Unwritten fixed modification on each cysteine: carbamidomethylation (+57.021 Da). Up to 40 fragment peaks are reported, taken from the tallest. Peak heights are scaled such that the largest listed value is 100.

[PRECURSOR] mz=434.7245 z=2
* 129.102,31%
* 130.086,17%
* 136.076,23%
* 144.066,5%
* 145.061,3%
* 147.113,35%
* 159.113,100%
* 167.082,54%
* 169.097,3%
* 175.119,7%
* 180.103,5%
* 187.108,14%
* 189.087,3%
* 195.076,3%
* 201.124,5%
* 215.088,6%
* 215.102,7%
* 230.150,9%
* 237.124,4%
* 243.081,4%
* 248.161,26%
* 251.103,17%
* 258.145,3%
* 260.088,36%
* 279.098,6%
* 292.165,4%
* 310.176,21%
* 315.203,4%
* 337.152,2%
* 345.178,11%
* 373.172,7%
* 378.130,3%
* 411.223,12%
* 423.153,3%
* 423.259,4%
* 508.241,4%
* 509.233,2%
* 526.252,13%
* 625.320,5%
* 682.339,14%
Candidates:
- SVSGDIYK (95%)
Chemical formula: C38H61N9O14
Error: +0.7 ppm
Bond coverage: 4 of 7
Species: Treponema denticola
Fragment annotation:
y1-H2O	129.10
y1-NH3	130.09
immonium Y	136.08
int(SG)	145.06
y1	147.11
a2	159.11
b2-H2O	169.10
b2	187.11
int(SGD)	260.09
y2-H2O	292.17
y2	310.18
int(SGDI)	373.17
y3	423.26
y6	682.34

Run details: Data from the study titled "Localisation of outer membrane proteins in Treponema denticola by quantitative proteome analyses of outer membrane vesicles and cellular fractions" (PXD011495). Derived from Treponema denticola ATCC 35405. Conditions of this sample: strain: ATCC 35405. Digestion: trypsin. Fragmentation by HCD; spectra measured on Q Exactive.